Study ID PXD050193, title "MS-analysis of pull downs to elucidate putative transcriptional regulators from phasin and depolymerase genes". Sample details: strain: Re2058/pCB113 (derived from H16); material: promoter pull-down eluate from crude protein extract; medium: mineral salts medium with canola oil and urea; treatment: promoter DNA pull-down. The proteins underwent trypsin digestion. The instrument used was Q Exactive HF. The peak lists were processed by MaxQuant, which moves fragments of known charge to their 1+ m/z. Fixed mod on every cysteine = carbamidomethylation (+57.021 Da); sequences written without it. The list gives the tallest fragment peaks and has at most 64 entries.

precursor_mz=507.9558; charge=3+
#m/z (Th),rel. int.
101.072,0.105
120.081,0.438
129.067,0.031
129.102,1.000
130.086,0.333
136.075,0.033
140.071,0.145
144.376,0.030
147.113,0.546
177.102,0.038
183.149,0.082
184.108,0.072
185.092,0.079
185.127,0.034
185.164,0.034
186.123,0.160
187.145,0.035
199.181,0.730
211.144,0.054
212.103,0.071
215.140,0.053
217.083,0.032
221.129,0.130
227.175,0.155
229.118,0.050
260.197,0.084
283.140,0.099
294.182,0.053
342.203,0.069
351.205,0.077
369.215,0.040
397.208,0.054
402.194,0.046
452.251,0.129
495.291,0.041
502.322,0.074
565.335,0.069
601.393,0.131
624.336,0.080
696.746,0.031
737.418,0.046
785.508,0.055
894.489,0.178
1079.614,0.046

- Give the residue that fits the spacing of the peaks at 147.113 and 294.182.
  Observed 147.069, residue mass 147.068, matched to phenylalanine (F).

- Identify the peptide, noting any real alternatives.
  LLTDGKTDLLTGFK
Probability: 99%

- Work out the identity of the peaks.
  y1-H2O = 129.10; a2 = 199.18; y1 = 147.11; immonium F = 120.08; y1-NH3 = 130.09; y8 = 894.49; int(GK) = 186.12; b2 = 227.18; y4 = 452.25; y3 = 351.21; y5 = 565.34; int(DLL) = 342.20; int(LT) = 215.14; y2 = 294.18; int(DL) = 229.12; y10 = 1079.61; int(LT-CO) = 187.15; int(TD) = 217.08

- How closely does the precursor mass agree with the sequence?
  Calc. m/z 507.9556, error +0.4 ppm.

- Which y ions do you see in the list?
  y1, y2, y3, y4, y5, y8 and y10.

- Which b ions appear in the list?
  b2.

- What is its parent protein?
  DNA topoisomerase (topB, Q0K5G1), residues 780 to 793.